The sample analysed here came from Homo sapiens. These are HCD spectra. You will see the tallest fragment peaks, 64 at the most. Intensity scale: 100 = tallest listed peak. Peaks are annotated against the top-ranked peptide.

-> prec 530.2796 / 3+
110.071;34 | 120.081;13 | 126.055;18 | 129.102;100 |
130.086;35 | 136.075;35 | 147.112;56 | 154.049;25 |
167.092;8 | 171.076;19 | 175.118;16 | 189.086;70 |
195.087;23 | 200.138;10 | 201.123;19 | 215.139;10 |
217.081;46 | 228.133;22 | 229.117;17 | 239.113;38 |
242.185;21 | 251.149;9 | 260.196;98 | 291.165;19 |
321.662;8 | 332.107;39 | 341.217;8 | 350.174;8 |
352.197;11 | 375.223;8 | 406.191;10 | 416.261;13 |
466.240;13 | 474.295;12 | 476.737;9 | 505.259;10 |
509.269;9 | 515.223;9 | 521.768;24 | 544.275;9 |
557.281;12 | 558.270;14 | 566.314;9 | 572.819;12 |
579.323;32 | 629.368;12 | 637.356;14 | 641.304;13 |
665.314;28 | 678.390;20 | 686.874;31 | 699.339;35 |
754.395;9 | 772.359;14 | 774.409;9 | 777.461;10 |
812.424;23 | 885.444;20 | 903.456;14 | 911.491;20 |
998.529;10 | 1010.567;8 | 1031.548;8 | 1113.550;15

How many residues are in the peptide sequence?
It has 13 residues.

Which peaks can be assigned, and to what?
* 147.11 = y1 +K
* 260.20 = y2 +L
* 375.22 = y3 +D
* 474.30 = y4 +V
* 637.36 = y5 +Y
* 774.41 = y6 +H
* 903.46 = y7 +E
* 1031.55 = y8 +K
* 572.82 = y9^2 +L
* 629.37 = y10^2 +L
* 686.87 = y11^2 +D
* 217.08 = b2 +SE
* 332.11 = b3 +D
* 558.27 = b5 +LL
* 476.74 = b8^2 +KEH
* 665.31 = b11^2 +YVD
* 129.10 = y1-H2O
* 130.09 = y1-NH3
* 242.19 = y2-H2O
* 885.44 = y7-H2O
* 189.09 = a2
* 201.12 = int(DL-CO)
* 229.12 = int(DL)
* 515.22 = int(HYVD)
* 110.07 = immonium H
* 136.08 = immonium Y

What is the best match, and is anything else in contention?
SEDLLKEHYVDLK
Estimated probability: 99%

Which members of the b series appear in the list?
b2, b3, b5, b8 and b11.

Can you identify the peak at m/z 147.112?
The m/z 147.112 peak is y1, meaning the last residue (K), charge 1+.

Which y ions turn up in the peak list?
y1, y2, y3, y4, y5, y6, y7, y8, y9, y10 and y11.